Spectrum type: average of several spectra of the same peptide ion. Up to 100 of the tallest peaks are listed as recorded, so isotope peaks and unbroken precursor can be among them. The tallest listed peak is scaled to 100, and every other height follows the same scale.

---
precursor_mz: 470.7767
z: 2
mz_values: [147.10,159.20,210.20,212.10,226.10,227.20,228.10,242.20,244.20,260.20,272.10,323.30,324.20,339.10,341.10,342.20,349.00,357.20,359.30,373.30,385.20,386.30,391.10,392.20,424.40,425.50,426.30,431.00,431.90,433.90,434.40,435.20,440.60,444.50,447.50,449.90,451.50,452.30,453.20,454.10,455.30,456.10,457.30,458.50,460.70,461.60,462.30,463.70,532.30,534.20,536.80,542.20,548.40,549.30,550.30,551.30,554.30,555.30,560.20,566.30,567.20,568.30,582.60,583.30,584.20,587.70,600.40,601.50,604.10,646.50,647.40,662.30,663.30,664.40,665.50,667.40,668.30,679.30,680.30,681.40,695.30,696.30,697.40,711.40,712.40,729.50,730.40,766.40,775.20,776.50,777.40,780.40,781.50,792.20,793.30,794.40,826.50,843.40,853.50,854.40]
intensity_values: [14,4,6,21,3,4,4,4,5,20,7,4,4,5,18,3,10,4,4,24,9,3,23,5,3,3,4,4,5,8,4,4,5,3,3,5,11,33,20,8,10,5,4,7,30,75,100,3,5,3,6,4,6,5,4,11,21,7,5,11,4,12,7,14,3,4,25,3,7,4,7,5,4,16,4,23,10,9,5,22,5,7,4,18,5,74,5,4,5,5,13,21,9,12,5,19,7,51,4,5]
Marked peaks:
147.10,y1
260.20,y2
373.30,y3
600.40,y5
729.50,y6
843.40,y7
212.10,b2
341.10,b3
568.30,b5
681.40,b6
794.40,b7
242.20,y2-H2O
455.30,y4-NH3
711.40,y6-H2O
826.50,y7-NH3
324.20,b3-NH3
551.30,b5-NH3
664.40,b6-NH3
776.50,b7-H2O
777.40,b7-NH3
461.60,parent-H2O++
601.50,y5 M+1
665.50,b6-NH3 M+1
730.40,y6 M+1
Best match: PNEQVLIK (firm)
Mods: none | Chemical formula: C42H73N11O13 | Theoretical neutral mass: 939.5389 Da | Share of listed intensity explained: 42% | Cleavages seen: 6 of 7 | Protein match: Alpha-1-inhibitor 3 (A1i3, P14046) | Position in protein: 378-385

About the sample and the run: Organism(s): Rattus norvegicus. Peptide fragmentation: CID. Fragment masses are of low resolution, good to about 0.5 m/z.